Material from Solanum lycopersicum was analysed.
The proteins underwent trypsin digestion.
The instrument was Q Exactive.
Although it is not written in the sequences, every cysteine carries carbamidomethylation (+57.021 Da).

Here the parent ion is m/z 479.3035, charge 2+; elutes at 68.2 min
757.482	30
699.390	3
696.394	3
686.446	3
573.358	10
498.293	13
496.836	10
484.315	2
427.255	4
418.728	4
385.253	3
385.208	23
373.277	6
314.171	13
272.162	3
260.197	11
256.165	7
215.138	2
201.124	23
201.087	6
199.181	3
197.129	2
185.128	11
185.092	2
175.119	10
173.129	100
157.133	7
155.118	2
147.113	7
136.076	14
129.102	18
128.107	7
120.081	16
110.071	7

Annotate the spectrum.
129.10: y1-H2O; 147.11: y1; 157.13: internal-AI-CO; 173.13: a2; 185.13: internal-AI; 201.09: internal-AE; 201.12: b2; 256.17: internal-AIA; 260.20: y2; 272.16: b3; 314.17: internal-IAE; 373.28: y3; 385.21: internal-AIAE; 427.26: internal-IAEI; 484.32: y4-H2O; 573.36: y5; 686.45: y6; 757.48: y7

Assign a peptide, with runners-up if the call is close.
TVAIAEIIK - secure

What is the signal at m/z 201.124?
The peak at m/z 201.124 belongs to b2, i.e. the first 2 residues (TV), charge 1+.

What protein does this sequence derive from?
DNA/RNA-binding protein Alba-like domain-containing protein (LOC101258492, A0A3Q7I850), residues 60 to 68.

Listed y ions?
y1, y2, y3, y5, y6 and y7.

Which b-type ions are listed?
b2 and b3.